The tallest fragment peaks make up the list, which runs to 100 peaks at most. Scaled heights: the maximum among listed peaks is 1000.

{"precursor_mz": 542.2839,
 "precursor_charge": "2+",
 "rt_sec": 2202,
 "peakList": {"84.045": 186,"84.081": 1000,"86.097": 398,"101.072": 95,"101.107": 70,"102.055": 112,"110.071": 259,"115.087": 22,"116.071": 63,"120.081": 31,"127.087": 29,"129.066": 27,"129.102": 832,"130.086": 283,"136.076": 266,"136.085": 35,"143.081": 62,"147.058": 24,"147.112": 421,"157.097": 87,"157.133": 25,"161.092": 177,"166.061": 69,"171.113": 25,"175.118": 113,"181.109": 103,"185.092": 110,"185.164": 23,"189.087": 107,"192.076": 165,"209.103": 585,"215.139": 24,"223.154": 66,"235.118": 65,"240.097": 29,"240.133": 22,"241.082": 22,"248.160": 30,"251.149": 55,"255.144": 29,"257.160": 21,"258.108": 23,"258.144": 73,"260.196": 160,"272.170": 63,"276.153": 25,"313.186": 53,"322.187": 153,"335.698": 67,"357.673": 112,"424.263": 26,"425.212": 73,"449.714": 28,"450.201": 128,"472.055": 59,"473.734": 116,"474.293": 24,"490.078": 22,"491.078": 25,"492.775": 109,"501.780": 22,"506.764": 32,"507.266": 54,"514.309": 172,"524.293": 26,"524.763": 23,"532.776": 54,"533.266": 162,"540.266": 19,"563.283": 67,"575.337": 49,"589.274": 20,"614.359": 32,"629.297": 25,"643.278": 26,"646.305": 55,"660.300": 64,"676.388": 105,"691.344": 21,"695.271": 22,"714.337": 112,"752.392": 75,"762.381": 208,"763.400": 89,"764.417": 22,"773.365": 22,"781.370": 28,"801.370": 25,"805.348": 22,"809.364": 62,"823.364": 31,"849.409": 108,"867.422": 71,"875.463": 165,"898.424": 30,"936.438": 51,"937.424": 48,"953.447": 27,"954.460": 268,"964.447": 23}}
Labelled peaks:
147.112 y1+
276.153 y2+
450.201 y3+
563.283 y4+
691.344 y5+
762.381 y6+
875.463 y7+
506.764 y8++
209.103 b2+
322.187 b3+
129.102 y1-H2O+
130.086 y1-NH3+
258.144 y2-H2O+
181.109 a2+
313.186 internal IAQ
84.045 E-H2O immonium
84.081 K-NH3 immonium
86.097 L/I immonium
101.072 Q immonium
101.107 K immonium
102.055 E immonium
110.071 H immonium
Top candidate: AHIAQLC[Propionamide]EK
Est. probability: 90%
Mods: propionamide on C7 | Formula: C46H78N14O14S | Precursor error: -0.9 ppm | Cleavages seen: 8 of 8 | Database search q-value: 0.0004

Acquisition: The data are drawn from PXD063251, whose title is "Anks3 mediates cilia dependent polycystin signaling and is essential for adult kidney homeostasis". The biological material was derived from Mus musculus. The sample: strain: Pkd1 flox/flox; Pax8rtTA; TetOCre; material: primary kidney cell culture; extract: anti-Anks3 immunoprecipitate, 75 kDa gel band. The digest was prepared with trypsin. Instrument: Q Exactive Plus.